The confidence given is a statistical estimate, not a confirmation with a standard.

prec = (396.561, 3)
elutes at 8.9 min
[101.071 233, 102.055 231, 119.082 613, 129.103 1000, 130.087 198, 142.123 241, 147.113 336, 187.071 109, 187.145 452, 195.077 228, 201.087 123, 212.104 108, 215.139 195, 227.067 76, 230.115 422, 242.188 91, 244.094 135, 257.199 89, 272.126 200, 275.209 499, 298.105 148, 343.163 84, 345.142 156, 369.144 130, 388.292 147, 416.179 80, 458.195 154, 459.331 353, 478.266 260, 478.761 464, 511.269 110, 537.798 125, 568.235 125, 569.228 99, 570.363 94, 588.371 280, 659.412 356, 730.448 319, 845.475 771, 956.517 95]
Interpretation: ITQDAAEAIKK
Confidence in the match: 99%
Molecular formula: C51H90N14O18 | Matched intensity: 80% | Bond coverage: 10 of 10 | Protein: Isocitrate dehydrogenase [NADP], mitochondrial (IDP1, P21954) | Protein positions: 72-82 | Taxon: Saccharomyces cerevisiae | Neutral mass: 1186.661 Da
Peak assignments: 101.071 imm. Q, 102.055 imm. E, 129.103 y1-H2O, 130.087 y1-NH3, 147.113 y1, 187.071 DA internal, 187.145 a2, 201.087 AE internal, 212.104 TQ-H2O internal, 215.139 b2, 230.115 TQ internal, 242.188 IK internal, 244.094 QD internal, 257.199 y2-H2O, 272.126 AAE internal, 275.209 y2, 343.163 AAEA internal, 345.142 TQD internal, 388.292 y3, 416.179 TQDA internal, 459.331 y4, 478.266 y9-H2O++, 478.761 y9-NH3++, 537.798 y10++, 570.363 y5-H2O, 588.371 y5, 659.412 y6, 730.448 y7, 845.475 y8

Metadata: The sample comes from Saccharomyces cerevisiae. The sample: material: mitochondria; genotype: wild type; method: Orbitrap Exploris 480, DDA positive mode. Proteins were subjected to digestion with trypsin. Dissociation method: HCD.